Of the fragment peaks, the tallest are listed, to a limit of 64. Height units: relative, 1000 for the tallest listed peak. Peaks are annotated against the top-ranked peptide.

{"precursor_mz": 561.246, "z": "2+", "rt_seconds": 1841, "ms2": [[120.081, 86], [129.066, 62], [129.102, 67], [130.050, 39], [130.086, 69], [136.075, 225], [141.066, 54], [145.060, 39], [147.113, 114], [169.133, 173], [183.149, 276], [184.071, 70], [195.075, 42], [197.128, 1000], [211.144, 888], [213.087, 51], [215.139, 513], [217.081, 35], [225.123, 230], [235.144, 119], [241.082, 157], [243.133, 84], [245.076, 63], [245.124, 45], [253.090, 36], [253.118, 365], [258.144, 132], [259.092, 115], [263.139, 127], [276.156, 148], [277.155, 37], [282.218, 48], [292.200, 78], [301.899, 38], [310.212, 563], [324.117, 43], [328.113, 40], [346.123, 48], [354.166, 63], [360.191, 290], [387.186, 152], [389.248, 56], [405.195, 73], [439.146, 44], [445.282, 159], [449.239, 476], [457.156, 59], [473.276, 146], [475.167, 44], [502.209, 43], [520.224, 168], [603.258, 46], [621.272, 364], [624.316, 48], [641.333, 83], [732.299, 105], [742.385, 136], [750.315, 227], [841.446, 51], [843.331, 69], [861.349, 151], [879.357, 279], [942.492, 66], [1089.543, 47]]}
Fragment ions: y1-H2O+ 129.102 | y1-NH3+ 130.086 | y1+ 147.113 | a2+ 215.139 | b2-H2O+ 225.123 | b2+ 243.133 | y2-H2O+ 258.144 | y2+ 276.156 | internal ETD-H2O 328.113 | internal ETD 346.123 | b3-H2O+ 354.166 | y3-H2O+ 387.186 | y3+ 405.195 | internal EETD 475.167 | y4-H2O+ 502.209 | y4+ 520.224 | y5-H2O+ 603.258 | y5+ 621.272 | y6-H2O+ 732.299 | y6+ 750.315 | y7-H2O+ 861.349 | y7+ 879.357
Candidate peptides:
1. ELEETDEEK - 99%
Modifications: none
Chemical formula: C45H72N10O23
Explained intensity: 32%
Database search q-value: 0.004
Observed mass: 1120.477 Da
Peptide ends: one end was not made by the enzyme

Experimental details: Protein cleavage by trypsin. Measured on Q Exactive (HCD).